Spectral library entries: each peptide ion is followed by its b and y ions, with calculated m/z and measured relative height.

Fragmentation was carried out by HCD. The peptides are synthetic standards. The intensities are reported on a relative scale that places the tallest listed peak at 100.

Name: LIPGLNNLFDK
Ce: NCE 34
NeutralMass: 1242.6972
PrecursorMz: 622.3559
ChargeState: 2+
moz: [147.113, 227.175, 262.140, 381.250, 409.208, 432.235, 509.272, 522.292, 565.814, 636.335, 750.378, 863.462, 920.484, 1017.536]
ab: [9, 7, 12, 1, 9, 1, 100, 4, 1, 5, 12, 9, 30, 33]
annotation: ["y1", "b2", "y2", "b4", "y3", "y7++", "y9++", "y4", "y10++", "y5", "y6", "y7", "y8", "y9"]

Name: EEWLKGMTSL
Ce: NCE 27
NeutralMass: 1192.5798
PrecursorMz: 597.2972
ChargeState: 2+
moz: [132.102, 219.134, 259.092, 320.182, 445.172, 468.255, 558.256, 636.339, 749.423, 874.413, 935.502, 975.460]
ab: [68, 100, 45, 21, 18, 13, 12, 72, 56, 14, 80, 20]
annotation: ["y1", "y2", "b2", "y3", "b3", "y8++", "b4", "y6", "y7", "b7", "y8", "b8"]

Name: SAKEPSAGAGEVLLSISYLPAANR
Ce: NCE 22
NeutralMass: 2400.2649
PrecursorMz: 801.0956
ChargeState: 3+
moz: [159.076, 175.119, 264.648, 287.171, 289.162, 321.190, 360.199, 402.722, 416.214, 428.712, 431.236, 446.238, 493.233, 502.780, 513.267, 528.289, 542.767, 546.296, 599.309, 600.299, 602.838, 641.373, 655.851, 659.380, 671.336, 699.367, 708.914, 728.357, 755.909, 799.425, 804.436, 880.957, 891.468, 937.499, 985.458, 993.536, 1004.552, 1057.062, 1058.058, 1084.527, 1091.584, 1197.611, 1204.668, 1310.695, 1317.753, 1397.727, 1510.811, 1873.991]
ab: [1, 1, 5, 3, 3, 2, 2, 1, 4, 1, 2, 1, 4, 2, 1, 100, 9, 2, 17, 4, 2, 31, 20, 2, 2, 17, 1, 1, 11, 18, 34, 7, 51, 11, 2, 1, 10, 1, 1, 3, 15, 3, 5, 2, 1, 1, 1, 1]
annotation: ["b2", "y1", "y5++", "b3", "y2", "y6++", "y3", "y7++", "b4", "b10++", "y4", "y8++", "b11++", "y9++", "b5", "y5", "b12++", "y10++", "b13++", "b6", "y11++", "y6", "b14++", "y12++", "b7", "b15++", "y13++", "b8", "b16++", "b17++", "y7", "b18++", "y8", "b19++", "b11", "y20++", "y9", "b22++", "y21++", "b12", "y10", "b13", "y11", "b14", "y12", "b15", "b16", "b19"]

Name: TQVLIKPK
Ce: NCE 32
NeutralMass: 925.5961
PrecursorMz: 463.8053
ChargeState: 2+
moz: [147.113, 230.114, 244.166, 299.718, 329.182, 349.252, 372.261, 413.281, 442.266, 485.345, 555.350, 598.429, 697.497, 825.556]
ab: [3, 100, 42, 1, 22, 1, 26, 1, 5, 19, 1, 46, 75, 2]
annotation: ["y1", "b2", "y2", "y5++", "b3", "y6++", "y3", "y7++", "b4", "y4", "b5", "y5", "y6", "y7"]

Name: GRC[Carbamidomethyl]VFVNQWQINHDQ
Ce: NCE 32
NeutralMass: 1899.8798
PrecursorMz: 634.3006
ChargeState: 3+
moz: [147.076, 262.103, 310.652, 374.160, 399.162, 417.208, 473.229, 481.237, 513.205, 574.277, 620.297, 626.289, 719.366, 754.348, 833.409, 940.427, 961.467, 1147.547, 1275.605]
ab: [26, 7, 4, 10, 59, 8, 44, 25, 67, 8, 97, 87, 100, 54, 62, 66, 90, 16, 7]
annotation: ["y1", "y2", "b5++", "b3", "y3", "b7++", "b4", "b8++", "y4", "b9++", "b5", "y5", "b6", "y6", "b7", "y7", "b8", "b9", "b10"]

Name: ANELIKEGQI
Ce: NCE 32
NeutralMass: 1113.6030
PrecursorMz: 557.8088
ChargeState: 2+
moz: [132.102, 186.087, 260.160, 315.130, 317.182, 344.205, 428.214, 446.225, 522.290, 541.298, 574.320, 669.393, 687.404, 798.436, 800.488, 855.457, 929.530, 983.516, 1043.573]
ab: [22, 100, 4, 95, 4, 1, 30, 7, 1, 6, 87, 14, 80, 8, 30, 5, 18, 5, 1]
annotation: ["y1", "b2", "y2", "b3", "y3", "y6++", "b4", "y4", "y9++", "b5", "y5", "b6", "y6", "b7", "y7", "b8", "y8", "b9", "y9"]

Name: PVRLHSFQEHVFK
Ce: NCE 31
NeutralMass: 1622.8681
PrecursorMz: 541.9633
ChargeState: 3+
moz: [147.113, 197.128, 265.658, 294.181, 302.190, 345.706, 353.230, 393.250, 419.240, 466.314, 467.743, 483.269, 511.259, 530.309, 547.791, 603.373, 616.320, 659.351, 665.854, 690.405, 714.381, 739.389, 763.915, 787.410, 837.473, 934.478, 965.532, 1021.510, 1094.574]
ab: [44, 5, 1, 51, 39, 37, 6, 9, 12, 5, 7, 17, 12, 16, 34, 29, 100, 15, 30, 10, 6, 11, 11, 21, 6, 11, 6, 14, 21]
annotation: ["y1", "b2", "y4++", "y2", "b5++", "b6++", "b3", "y3", "b7++", "b4", "y7++", "b8++", "y8++", "y4", "b9++", "b5", "b10++", "y5", "b11++", "b6", "y11++", "b12++", "y12++", "y6", "b7", "y7", "b8", "y8", "b9"]

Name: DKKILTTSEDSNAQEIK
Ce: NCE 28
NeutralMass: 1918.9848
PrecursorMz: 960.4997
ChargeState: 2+
moz: [147.113, 244.129, 260.197, 372.224, 389.239, 485.308, 517.298, 588.335, 598.392, 699.440, 702.354, 702.378, 766.384, 789.410, 800.488, 830.905, 838.939, 887.447, 902.986, 904.437, 1016.562, 1033.480, 1120.512, 1131.589, 1221.559, 1322.607, 1403.701, 1435.691, 1548.775]
ab: [10, 35, 24, 51, 14, 100, 18, 12, 79, 37, 7, 7, 8, 34, 29, 47, 87, 40, 97, 19, 11, 21, 45, 15, 53, 68, 5, 51, 14]
annotation: ["y1", "b2", "y2", "b3", "y3", "b4", "y4", "y5", "b5", "b6", "b13++", "y6", "b14++", "y7", "b7", "b15++", "y15++", "b16++", "y16++", "y8", "b9", "y9", "y10", "b10", "y11", "y12", "b13", "y13", "y14"]

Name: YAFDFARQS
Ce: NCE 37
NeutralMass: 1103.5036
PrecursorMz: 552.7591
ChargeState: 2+
moz: [106.050, 234.108, 235.108, 304.661, 382.176, 390.210, 461.247, 497.203, 608.315, 723.342, 870.410, 871.410, 941.448]
ab: [2, 4, 54, 1, 2, 11, 25, 2, 100, 69, 82, 26, 42]
annotation: ["y1", "y2", "b2", "y5++", "b3", "y3", "y4", "b4", "y5", "y6", "y7", "b7", "y8"]